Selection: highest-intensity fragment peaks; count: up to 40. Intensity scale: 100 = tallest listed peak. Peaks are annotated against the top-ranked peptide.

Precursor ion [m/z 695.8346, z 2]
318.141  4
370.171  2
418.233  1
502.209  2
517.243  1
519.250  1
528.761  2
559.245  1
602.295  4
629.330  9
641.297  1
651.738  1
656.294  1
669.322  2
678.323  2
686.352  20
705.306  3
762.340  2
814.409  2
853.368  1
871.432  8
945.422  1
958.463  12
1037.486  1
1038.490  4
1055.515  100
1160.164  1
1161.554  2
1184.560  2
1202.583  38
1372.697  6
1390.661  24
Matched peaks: y4 at 418.233 | y7 at 629.330 | y8 at 686.352 | y9 at 814.409 | y10 at 871.432 | y11 at 958.463 | y12 at 1055.515 | y13 at 1202.583 | b8 at 762.340 | y8-NH3 at 669.322 | y12-NH3 at 1038.490 | y12-H2O^2+ at 519.250 | b3-H2O at 318.141 | b6-H2O at 559.245 | p at 1390.661 | int. PSGQ at 370.171
Best match: TSFPSGQGPGGGVSR
Reliability: 99%
Mods: none
Theoretical neutral mass: 1389.6637 Da
Precursor error: -6.5 ppm
Matched intensity: 87%
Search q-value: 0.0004
Source protein: PHD finger protein 1 (PHF1, O43189)

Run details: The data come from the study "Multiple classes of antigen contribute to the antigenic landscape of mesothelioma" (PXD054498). The sample was taken from Homo sapiens. Recorded for this sample: material: pleural effusion cells; clinical group: epithelioid malignant pleural mesothelioma; extract: HLA class I peptides (W6/32 immunoprecipitation). Digestion protocol: none (no protease). The data come from Bruker Daltonics timsTOF series.